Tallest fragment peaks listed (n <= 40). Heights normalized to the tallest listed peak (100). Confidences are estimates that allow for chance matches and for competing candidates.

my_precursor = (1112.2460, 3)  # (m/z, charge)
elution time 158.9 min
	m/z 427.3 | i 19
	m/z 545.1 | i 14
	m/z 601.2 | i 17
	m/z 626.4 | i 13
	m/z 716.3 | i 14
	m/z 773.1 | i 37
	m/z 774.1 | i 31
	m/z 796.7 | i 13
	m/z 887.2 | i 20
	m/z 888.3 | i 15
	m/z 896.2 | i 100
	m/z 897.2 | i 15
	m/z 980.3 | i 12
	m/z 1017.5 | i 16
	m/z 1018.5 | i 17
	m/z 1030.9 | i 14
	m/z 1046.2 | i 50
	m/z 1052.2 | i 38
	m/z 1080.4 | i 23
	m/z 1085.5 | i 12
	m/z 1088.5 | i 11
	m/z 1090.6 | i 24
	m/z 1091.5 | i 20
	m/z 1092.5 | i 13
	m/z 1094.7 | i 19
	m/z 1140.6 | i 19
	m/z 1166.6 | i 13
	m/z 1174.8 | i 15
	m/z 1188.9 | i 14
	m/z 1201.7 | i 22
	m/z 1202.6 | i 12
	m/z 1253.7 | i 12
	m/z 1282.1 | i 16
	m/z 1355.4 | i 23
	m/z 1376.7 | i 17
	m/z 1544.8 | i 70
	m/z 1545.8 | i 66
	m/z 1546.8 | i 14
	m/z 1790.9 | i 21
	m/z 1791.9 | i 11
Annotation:
mz,ion
626.4,y3
1376.7,y10
1790.9,y14
896.2,y14^2
1017.5,b7
1088.5,b8
1201.7,b9
716.3,b11^2
1544.8,b12
773.1,b12^2
980.3,b16^2
1030.9,b17^2
1174.8,b20^2
1282.1,b22^2
1355.4,b23^2
601.2,b3-NH3 or b9^2
1202.6,b9 13C
1545.8,b12 13C
1791.9,y14 13C
Possible peptides:
- [TMT6plex]-QFLQAAEAIDDIPFGITSNSDVFSK[TMT6plex]Y, very likely
PTMs: a TMT 6/10/11-plex tag on the N-terminus and a TMT 6/10/11-plex tag on K25 | Elemental formula: C147[13C]8H234N32[15N]2O47 | Calculated monoisotopic mass: 3333.7175 Da | Mass error: -0.4 ppm | Share of listed intensity explained: 55% | Source protein: Protein disulfide-isomerase (P4HB, P07237) | Protein positions: 171-196 | Taxon: Homo sapiens | Order not fixed by the main ion series: Q1-E7, P13-I16, S18-S20, D21-V22, S24-Y26

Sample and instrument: This one is from Homo sapiens. Experimental condition: fraction: 17. Digested with trypsin. For these measurements the instrument was Orbitrap Fusion Lumos and fragmentation was done by CID. Low-resolution MS/MS; allow 0.5 m/z on fragment masses.